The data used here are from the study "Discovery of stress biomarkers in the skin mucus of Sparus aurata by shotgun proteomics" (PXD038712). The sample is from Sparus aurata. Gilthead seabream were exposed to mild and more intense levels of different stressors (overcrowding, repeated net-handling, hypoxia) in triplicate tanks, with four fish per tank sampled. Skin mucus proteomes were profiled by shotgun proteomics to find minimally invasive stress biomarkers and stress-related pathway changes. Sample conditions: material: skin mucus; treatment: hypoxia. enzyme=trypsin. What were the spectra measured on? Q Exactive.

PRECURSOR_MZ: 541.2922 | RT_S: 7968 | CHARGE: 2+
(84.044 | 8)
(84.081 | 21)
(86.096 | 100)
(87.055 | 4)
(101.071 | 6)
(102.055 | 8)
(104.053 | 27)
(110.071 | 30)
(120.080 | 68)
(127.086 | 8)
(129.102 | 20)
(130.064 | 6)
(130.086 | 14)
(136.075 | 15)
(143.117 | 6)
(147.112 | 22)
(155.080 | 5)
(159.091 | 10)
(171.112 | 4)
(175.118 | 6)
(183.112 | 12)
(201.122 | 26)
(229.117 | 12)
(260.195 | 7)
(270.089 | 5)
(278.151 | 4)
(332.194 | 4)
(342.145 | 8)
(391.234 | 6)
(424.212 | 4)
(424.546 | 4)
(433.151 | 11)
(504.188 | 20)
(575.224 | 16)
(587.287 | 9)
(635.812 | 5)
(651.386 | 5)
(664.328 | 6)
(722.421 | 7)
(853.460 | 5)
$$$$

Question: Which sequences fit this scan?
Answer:
#1 EVMAFLMLK, very high

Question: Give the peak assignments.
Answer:
mz,ion
84.044,Imm-E-H2O
84.081,Imm-K-NH3
86.096,Imm-L/I
102.055,a1
104.053,Imm-M
120.080,Imm-F
129.102,y1-H2O
130.086,y1-NH3
147.112,y1
201.122,a2
229.117,b2
260.195,y2
332.194,int. AFL
342.145,b3-H2O
391.234,y3
651.386,y5
722.421,y6
853.460,y7

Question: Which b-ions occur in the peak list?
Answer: b2.

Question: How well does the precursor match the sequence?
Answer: The computed m/z is 541.2929; the error is therefore -1.2 ppm.

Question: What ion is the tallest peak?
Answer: m/z 86.096, ion Imm-L/I, the immonium ion of leucine or isoleucine.

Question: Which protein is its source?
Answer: Zgc:136872 (LOC115565930, A0A671WTC6), residues 464 to 472.